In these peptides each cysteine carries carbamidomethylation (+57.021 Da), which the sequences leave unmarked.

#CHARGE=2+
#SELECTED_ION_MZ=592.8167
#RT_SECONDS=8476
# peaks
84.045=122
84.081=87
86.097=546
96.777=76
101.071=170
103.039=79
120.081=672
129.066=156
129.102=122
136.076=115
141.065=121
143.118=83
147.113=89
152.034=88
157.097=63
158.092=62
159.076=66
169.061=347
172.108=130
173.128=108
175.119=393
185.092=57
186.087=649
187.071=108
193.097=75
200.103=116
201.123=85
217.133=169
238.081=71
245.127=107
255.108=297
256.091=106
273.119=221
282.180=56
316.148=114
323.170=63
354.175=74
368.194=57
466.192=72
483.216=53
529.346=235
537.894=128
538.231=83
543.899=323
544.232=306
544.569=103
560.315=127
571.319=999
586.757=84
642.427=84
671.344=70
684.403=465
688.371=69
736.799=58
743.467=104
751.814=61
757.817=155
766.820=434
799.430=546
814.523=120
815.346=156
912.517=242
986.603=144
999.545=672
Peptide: GQSLDLPALDR (high)
Mass error: -0.7 ppm
Share of listed intensity explained: 53%
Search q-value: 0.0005
Precursor neutral mass: 1183.619 Da
Residues whose order the peaks leave open: G1-Q2, P7-D10
Fragment assignments: 175.119 y1 | 571.319 y5 | 684.403 y6 | 799.430 y7 | 912.517 y8 | 999.545 y9 | 186.087 b2 | 273.119 b3 | 169.061 b2-NH3 | 255.108 b3-H2O | 256.091 b3-NH3 | 368.194 b4-H2O | 483.216 b5-H2O | 158.092 a2 | 245.127 a3 | 173.128 int(SL-CO) | 201.123 int(SL) | 282.180 int(LPA) | 316.148 int(SLD) | 84.045 Q-NH3 immonium | 86.097 L/I immonium | 101.071 Q immonium

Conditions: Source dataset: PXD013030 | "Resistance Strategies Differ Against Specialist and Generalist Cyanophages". The sample: organism: Synechococcus; treatment: cyanophage infection. Proteolysis was carried out with trypsin. Peptides were fragmented with HCD and the spectra were recorded on Q Exactive.